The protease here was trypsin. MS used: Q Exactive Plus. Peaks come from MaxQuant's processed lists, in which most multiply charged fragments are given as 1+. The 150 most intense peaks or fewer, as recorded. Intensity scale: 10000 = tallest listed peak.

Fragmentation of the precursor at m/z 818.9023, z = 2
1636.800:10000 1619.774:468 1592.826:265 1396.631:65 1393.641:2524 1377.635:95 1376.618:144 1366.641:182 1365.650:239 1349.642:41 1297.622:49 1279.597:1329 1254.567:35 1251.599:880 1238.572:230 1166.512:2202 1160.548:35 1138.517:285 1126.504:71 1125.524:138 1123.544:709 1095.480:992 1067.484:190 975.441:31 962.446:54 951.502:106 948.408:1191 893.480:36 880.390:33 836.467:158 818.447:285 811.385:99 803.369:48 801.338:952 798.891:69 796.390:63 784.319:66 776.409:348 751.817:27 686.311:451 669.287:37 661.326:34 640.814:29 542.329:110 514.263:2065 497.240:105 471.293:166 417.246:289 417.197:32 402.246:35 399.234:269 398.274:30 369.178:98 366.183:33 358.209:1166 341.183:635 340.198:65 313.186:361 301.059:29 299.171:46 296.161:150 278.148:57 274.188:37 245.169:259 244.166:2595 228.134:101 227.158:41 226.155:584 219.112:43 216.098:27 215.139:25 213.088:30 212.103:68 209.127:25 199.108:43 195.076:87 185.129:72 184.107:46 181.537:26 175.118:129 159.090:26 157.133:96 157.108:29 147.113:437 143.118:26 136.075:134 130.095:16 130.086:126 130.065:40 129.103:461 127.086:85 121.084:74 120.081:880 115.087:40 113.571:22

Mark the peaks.
147.113 y1+ +K | 244.166 y2+ +P | 358.209 y3+ +N | 471.293 y4+ +I | 542.329 y5+ +A | 836.467 y7+ +FF | 951.502 y8+ +D | 1123.544 y10+ +GD | 1238.572 y11+ +N(+0.98) | 399.234 b3+ +RLE | 514.263 b4+ +N(+0.98) | 686.311 b6+ +GD | 801.338 b7+ +D | 948.408 b8+ +F | 1095.480 b9+ +F | 1166.512 b10+ +A | 1279.597 b11+ +I | 1393.641 b12+ +N | 129.103 y1-H2O+ | 130.086 y1-NH3+ | 226.155 y2-H2O+ | 340.198 y3-H2O+ | 341.183 y3-NH3+ | 497.240 b4-NH3+ | 669.287 b6-NH3+ | 784.319 b7-NH3+ | 1376.618 b12-NH3+ | 1067.484 a9+ | 1138.517 a10+ | 1251.599 a11+ | 1365.650 a12+ | 1636.800 p+ | 157.133 int AI-CO | 184.107 int NP-CO | 185.129 int AI | 212.103 int NP | 219.112 int FA | 228.134 int IN | 299.171 int AIN | 366.183 int FFA | 120.081 imm F | 121.084 imm F M+1 | 227.158 y2-H2O+ M+1 | 245.169 y2+ M+1 | 1366.641 a12+ M+1

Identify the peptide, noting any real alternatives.
RLEN(+0.98)GDDFFAINPK (0.99)

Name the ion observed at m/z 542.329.
For m/z 542.329, the assignment is y5+: the last 5 residues (AINPK), charge 1+.

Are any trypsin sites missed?
missed=1; after R1.

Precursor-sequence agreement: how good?
Error in ppm: +0.5 (calculated m/z 818.9019).